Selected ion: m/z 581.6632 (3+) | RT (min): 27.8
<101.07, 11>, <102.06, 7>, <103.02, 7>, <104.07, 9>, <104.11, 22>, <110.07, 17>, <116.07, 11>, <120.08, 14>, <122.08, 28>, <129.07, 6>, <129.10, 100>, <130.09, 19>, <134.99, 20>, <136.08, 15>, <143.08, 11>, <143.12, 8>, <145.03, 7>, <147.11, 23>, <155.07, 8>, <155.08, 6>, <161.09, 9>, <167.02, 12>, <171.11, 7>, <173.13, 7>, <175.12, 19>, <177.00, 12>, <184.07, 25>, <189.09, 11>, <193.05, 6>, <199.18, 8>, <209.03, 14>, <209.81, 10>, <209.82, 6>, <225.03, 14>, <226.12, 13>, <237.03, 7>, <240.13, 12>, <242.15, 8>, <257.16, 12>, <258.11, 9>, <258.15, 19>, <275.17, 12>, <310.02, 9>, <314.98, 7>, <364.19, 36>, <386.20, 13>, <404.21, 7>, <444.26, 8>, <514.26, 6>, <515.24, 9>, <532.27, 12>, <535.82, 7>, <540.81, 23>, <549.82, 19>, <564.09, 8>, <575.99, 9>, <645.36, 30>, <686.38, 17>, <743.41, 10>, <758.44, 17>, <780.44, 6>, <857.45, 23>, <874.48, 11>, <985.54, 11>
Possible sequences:
* STVRLEGNKLIQEQK	confident
PTMs: none | Chemical formula: C74H131N23O25 | Precursor error: -0.5 ppm | Explained intensity: 49% | Backbone bonds with an ion: 11 of 14 | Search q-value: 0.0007 | Order taken from the database: S1-T2, V3-R4, L5-E6
Peak annotations:
<101.07, 11> (imm. Q), <102.06, 7> (imm. E), <103.02, 7> (unknown), <104.07, 9> (unknown), <104.11, 22> (unknown), <110.07, 17> (unknown), <116.07, 11> (unknown), <120.08, 14> (unknown), <122.08, 28> (unknown), <129.07, 6> (unknown), <129.10, 100> (y(1)-H2O), <130.09, 19> (y(1)-NH3), <134.99, 20> (unknown), <136.08, 15> (unknown), <143.08, 11> (unknown), <143.12, 8> (unknown), <145.03, 7> (unknown), <147.11, 23> (y(1)), <155.07, 8> (unknown), <155.08, 6> (unknown), <161.09, 9> (a(2)), <167.02, 12> (unknown), <171.11, 7> (unknown), <173.13, 7> (unknown), <175.12, 19> (unknown), <177.00, 12> (unknown), <184.07, 25> (unknown), <189.09, 11> (b(2)), <193.05, 6> (unknown), <199.18, 8> (unknown), <209.03, 14> (unknown), <209.81, 10> (unknown), <209.82, 6> (unknown), <225.03, 14> (unknown), <226.12, 13> (unknown), <237.03, 7> (unknown), <240.13, 12> (unknown), <242.15, 8> (unknown), <257.16, 12> (y(2)-H2O), <258.11, 9> (unknown), <258.15, 19> (y(2)-NH3), <275.17, 12> (y(2)), <310.02, 9> (unknown), <314.98, 7> (unknown), <364.19, 36> (unknown), <386.20, 13> (y(3)-H2O), <404.21, 7> (y(3)), <444.26, 8> (b(4)), <514.26, 6> (y(4)-H2O), <515.24, 9> (y(4)-NH3), <532.27, 12> (y(4)), <535.82, 7> (unknown), <540.81, 23> (b(10)-H2O^2), <549.82, 19> (b(10)^2), <564.09, 8> (unknown), <575.99, 9> (p-NH3^3), <645.36, 30> (y(5)), <686.38, 17> (b(6)), <743.41, 10> (b(7)), <758.44, 17> (y(6)), <780.44, 6> (unknown), <857.45, 23> (b(8)), <874.48, 11> (unknown), <985.54, 11> (b(9))

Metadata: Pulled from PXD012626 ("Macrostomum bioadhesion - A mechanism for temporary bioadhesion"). Biological source: Macrostomum lignano. The sample: strain: DV1. Proteolysis: trypsin. The fragmentation method was HCD, and the measurements were made on Q Exactive.